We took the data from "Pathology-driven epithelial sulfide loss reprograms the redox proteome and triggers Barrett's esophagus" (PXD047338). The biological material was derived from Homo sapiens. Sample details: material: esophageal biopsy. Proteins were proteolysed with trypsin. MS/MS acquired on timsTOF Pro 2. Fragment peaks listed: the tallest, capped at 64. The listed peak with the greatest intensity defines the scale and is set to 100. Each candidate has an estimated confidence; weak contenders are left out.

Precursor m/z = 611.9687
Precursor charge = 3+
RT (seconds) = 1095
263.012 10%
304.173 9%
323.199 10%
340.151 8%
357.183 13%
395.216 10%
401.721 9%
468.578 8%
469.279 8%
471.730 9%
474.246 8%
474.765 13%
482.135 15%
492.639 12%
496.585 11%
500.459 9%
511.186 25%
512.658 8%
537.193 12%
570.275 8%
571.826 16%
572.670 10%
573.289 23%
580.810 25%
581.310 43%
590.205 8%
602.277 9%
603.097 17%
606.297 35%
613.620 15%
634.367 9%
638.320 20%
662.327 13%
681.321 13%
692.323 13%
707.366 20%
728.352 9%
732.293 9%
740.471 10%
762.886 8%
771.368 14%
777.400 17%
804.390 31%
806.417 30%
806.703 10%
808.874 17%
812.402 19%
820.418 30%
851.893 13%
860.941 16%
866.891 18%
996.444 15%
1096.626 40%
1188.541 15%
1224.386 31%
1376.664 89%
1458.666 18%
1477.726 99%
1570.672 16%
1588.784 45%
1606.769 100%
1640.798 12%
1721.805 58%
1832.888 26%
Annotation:
mz,ion
474.765,y7++
580.810,y9++
638.320,y10++
1376.664,y11
1477.726,y12
1606.769,y13
357.183,b3
401.721,y6-H2O++
1588.784,y13-H2O
851.893,y14-H2O++
340.151,b3-NH3
996.444,b9-H2O
606.297,precursor-NH3+++
469.279,PDKK internal
ID: LNETTDPDKKQM(ox)LER
Confidence: 0.90
Modified residues: oxidation on M12; Formula: C75H128N22O29S; Calculated mass: 1832.8938 Da; Precursor error: -5.2 ppm; Share of listed intensity explained: 37%; Backbone bonds with an ion: 6 of 14; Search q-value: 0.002; Protein match: Cysteine--tRNA ligase, cytoplasmic (CARS1, P49589); Residues the ladder does not order: L1-N2, P7-D8, K9-R15